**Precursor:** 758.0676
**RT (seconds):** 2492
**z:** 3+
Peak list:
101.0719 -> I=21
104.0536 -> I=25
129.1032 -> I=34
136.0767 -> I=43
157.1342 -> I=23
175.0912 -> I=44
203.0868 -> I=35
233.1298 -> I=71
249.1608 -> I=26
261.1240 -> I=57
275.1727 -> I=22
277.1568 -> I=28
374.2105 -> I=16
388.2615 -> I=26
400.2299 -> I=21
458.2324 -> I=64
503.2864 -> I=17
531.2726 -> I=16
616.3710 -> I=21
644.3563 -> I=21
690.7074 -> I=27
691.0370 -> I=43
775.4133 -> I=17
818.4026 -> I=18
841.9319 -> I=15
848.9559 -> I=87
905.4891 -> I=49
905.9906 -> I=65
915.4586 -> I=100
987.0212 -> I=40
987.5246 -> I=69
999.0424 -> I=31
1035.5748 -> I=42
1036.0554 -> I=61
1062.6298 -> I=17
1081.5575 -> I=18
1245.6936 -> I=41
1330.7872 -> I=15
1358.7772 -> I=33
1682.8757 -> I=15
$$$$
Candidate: MAPYIFTDRN[+0.9840]GIYIIDLQK
Confidence: probable
Next best: -
Modifications: deamidation on N10; Chemical formula: C105H162N24O30S; Monoisotopic mass: 2271.1609 Da; Error: +8.8 ppm; Matched intensity: 50%; Backbone bonds with an ion: 10 of 18; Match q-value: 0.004; Order taken from the database: M1-A2, T7-N10, G11-I14, Q18-K19
Fragment assignments: immonium Q = 101.0719, immonium M = 104.0536, y(1)-H2O = 129.1032, immonium Y = 136.0767, a(2) = 175.0912, b(2) = 203.0868, y(2) = 275.1727, int(PYI) = 374.2105, y(3) = 388.2615, y(4) = 503.2864, y(5) = 616.3710, y(17)+++ = 690.7074, y(17)+++ isotope = 691.0370, y(13)++ = 775.4133, y(14)++ = 848.9559, y(15)++ = 905.4891, y(15)++ isotope = 905.9906, y(16)++ = 987.0212, y(16)++ isotope = 987.5246, y(9) = 1062.6298

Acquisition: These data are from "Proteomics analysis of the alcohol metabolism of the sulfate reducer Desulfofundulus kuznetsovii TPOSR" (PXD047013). The sample was sourced from Desulfofundulus sp. TPOSR. Sample conditions: strain: TPOSR (DSM 110707); genome: GCF_011393055.1; material: cells; treatment: lactate (20 mM) as electron donor; time: mid-exponential phase. Cleaved with trypsin. Data were collected with HCD fragmentation on Orbitrap Exploris 480.